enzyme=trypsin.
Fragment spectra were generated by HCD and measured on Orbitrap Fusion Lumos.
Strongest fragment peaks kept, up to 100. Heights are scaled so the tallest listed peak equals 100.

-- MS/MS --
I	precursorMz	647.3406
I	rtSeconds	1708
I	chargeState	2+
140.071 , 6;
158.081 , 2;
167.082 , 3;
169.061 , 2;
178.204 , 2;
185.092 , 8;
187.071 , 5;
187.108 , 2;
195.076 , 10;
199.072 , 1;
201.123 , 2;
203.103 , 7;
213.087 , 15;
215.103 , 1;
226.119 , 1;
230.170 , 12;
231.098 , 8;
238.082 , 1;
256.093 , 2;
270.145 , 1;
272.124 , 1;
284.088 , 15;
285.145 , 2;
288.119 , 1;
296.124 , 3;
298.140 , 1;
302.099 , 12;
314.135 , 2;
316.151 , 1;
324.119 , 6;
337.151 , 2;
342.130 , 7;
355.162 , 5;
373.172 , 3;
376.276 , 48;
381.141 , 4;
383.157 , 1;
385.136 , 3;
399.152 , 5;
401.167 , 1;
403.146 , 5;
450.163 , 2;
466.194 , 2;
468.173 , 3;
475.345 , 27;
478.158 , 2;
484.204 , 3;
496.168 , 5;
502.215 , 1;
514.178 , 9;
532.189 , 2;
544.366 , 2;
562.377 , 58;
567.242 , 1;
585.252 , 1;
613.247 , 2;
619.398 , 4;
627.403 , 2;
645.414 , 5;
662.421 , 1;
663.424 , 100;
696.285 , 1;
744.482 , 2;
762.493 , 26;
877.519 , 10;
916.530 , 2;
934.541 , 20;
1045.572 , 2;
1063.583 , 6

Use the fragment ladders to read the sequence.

A precursor at m/z 647.3406 with charge 2+ means a neutral mass of 1292.667 Da.

Start at 19.018 (water plus a proton) and follow the y series from the C-terminus:
y1 376.276: +357.258 = K(+229.16)
y2 475.345: +99.069 = V
y3 562.377: +87.032 = S
y4 663.424: +101.047 = T
y5 762.493: +99.069 = V
y6 877.519: +115.026 = D
y7 934.541: +57.022 = G
y8 1063.583: +129.042 = E
Going from the last y ion to the whole peptide (MH+): 230.09 = a gap that fits E + T, or M + V (order open)

For the b series, read from the N-terminus and start from a proton (1.007):
b2 231.098: +230.091 = a gap that fits E + T, or M + V (order open)
b(n) 532.189: +301.091 = a gap that fits D + W (order open)

Putting the steps together: <gap 230.091>EGDVTSVK(tmt). This is not a full sequence.

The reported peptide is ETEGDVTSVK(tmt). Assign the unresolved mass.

ET accounts for the 230.091 gap (calc. 230.090).
Total: 1292.666 Da calculated, 1292.667 Da from the precursor.

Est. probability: 0.99
Fragment ions: 169.061: internal-EG-H2O, 187.071: internal-EG, 187.108: internal-SV, 201.123: internal-VT, 203.103: a2, 213.087: b2-H2O, 215.103: internal-DV, 230.170: whole tag, 231.098: b2, 272.124: internal-GDV, 284.088: internal-EGD-H2O, 288.119: internal-TEG, 298.140: internal-DVT-H2O, 302.099: internal-EGD, 316.151: internal-DVT, 342.130: b3-H2O, 373.172: internal-GDVT, 376.276: y1, 399.152: b4-H2O, 401.167: internal-EGDV, 403.146: internal-TEGD, 475.345: y2, 514.178: b5-H2O, 532.189: b5, 544.366: y3-H2O, 562.377: y3, 613.247: b6-H2O, 645.414: y4-H2O, 663.424: y4, 744.482: y5-H2O, 762.493: y5, 877.519: y6, 916.530: y7-H2O, 934.541: y7, 1045.572: y8-H2O, 1063.583: y8